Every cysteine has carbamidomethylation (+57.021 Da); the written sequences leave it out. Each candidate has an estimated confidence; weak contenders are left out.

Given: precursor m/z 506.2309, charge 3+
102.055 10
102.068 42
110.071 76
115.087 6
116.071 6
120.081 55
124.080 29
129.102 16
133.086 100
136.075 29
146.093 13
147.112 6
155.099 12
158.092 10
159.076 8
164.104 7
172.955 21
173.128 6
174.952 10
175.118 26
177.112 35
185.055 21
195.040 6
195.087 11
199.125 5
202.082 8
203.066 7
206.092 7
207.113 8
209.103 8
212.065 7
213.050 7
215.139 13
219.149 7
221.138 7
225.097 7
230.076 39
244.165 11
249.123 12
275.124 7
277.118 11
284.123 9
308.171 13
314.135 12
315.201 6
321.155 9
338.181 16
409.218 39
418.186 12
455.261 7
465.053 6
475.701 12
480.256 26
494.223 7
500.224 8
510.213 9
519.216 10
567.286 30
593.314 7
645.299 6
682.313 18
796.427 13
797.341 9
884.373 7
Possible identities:
1) LGHHSTSDDSAAYR (prob. 99%)
Chemical formula: C62H93N21O24
Monoisotopic mass: 1515.6702 Da
Precursor mass error: +0.4 ppm
Matched intensity: 35%
Cleavages seen: 9 of 13
Protein: 2-oxoisovalerate dehydrogenase subunit alpha (bma-bckd-1a, A0A0H5S2B9)
Protein's organism: Brugia malayi
Stretches of unproven order: L1-H3, H4-T6
Matched peaks:
110.071  H immonium
136.075  Y immonium
158.092  y1-NH3
175.118  y1
308.171  b3
321.155  y2-NH3
338.181  y2
409.218  y3
418.186  b8²⁺
475.701  b9²⁺
480.256  y4
500.224  p-H2O³⁺
510.213  b10-H2O²⁺
519.216  b10²⁺
567.286  y5
682.313  y6
797.341  y7
884.373  y8

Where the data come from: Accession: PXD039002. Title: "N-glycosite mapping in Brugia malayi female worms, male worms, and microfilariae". The sample is from Brugia malayi. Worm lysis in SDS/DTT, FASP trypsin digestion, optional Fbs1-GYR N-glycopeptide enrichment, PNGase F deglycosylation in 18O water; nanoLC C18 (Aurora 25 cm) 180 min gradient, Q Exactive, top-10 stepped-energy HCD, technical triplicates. Recorded for this sample: material: whole worms; time: adult male; treatment: PNGase F deglycosylation in 18O water; extract: total tryptic peptides (no enrichment). Protease for the digest: trypsin. The instrument in this experiment was Q Exactive.